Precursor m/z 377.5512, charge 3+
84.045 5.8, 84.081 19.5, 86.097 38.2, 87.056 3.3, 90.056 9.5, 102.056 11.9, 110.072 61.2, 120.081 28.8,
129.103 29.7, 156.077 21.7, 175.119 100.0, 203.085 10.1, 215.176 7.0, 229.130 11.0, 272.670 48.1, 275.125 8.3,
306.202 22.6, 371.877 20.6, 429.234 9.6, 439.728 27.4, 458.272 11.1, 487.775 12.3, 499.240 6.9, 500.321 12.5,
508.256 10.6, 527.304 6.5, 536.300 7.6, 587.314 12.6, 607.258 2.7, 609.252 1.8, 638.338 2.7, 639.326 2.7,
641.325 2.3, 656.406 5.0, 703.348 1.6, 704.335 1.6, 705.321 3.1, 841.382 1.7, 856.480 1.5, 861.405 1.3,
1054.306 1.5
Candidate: RTSIENRVR (confidence 98%)
Monoisotopic mass: 1129.6316 Da
Precursor error: +0.1 ppm
Cleavages seen: 5 of 8
Species: Mus musculus
Observed mass: 1129.632 Da
Annotation: 175.119 -> y1 | 272.670 -> y4++ | 86.097 -> imm. L/I | 371.877 -> precursor-NH3+++ | 587.314 -> b5 | 487.775 -> y8++ | 102.056 -> imm. E | 458.272 -> b4 | 429.234 -> b7++ | 527.304 -> y4-NH3 | 84.045 -> imm. E-H2O | 87.056 -> imm. N

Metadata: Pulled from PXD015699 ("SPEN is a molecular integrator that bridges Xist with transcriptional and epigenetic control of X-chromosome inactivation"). Origin (species): Mus musculus. Recorded for this sample: material: nuclear extract; extract: GFP-trap immunoprecipitate. The proteins were cleaved with trypsin. Instrument: Q Exactive HF-X, HCD.